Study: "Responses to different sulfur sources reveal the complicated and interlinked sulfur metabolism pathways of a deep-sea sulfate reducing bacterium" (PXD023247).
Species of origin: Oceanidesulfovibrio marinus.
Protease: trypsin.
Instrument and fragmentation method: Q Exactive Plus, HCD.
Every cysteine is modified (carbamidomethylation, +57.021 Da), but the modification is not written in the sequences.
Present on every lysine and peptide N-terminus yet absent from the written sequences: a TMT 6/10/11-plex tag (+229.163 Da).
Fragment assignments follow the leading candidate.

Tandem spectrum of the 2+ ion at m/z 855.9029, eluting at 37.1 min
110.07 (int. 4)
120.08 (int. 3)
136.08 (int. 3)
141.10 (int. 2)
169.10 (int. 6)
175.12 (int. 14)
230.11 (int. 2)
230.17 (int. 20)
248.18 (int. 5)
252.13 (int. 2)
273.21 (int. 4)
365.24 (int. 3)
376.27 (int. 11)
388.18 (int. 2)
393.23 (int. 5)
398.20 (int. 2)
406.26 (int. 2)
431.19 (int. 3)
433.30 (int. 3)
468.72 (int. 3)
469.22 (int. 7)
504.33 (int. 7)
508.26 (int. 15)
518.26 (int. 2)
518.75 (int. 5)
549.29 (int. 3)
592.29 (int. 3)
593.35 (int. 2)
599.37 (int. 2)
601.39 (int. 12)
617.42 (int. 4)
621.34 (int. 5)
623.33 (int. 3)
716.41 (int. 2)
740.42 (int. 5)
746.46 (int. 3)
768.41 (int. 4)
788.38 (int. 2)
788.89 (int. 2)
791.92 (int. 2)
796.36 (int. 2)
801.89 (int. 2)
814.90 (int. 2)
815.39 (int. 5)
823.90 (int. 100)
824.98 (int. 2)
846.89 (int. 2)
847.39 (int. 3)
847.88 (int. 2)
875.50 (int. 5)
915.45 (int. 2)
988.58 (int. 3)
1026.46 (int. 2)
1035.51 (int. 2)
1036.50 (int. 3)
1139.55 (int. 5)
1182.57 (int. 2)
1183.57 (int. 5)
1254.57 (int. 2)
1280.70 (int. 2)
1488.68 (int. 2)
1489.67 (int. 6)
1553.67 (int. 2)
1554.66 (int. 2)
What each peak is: 120.08 (immonium F); 136.08 (immonium Y); 175.12 (y1); 230.17 (cleaved tag); 365.24 (a1); 388.18 (y3-NH3); 393.23 (b1); 508.26 (b2); 593.35 (a3); 621.34 (b3); 740.42 (a4); 768.41 (b4); 796.36 (y6); 823.90 (p-CH4SO²⁺); 846.89 (p-H2O²⁺); 847.39 (p-NH3²⁺); 915.45 (b5); 1026.46 (y8-CH4SO); 1139.55 (y9-CH4SO); 1254.57 (y10-CH4SO)
Possible sequences:
1) YDIFM[+15.9949]NNYTER 99%
Mods: oxidation on M5
Error: -0.6 ppm
Bonds covered: 6 of 10
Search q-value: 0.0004
Residues the ladder does not order: N6-E10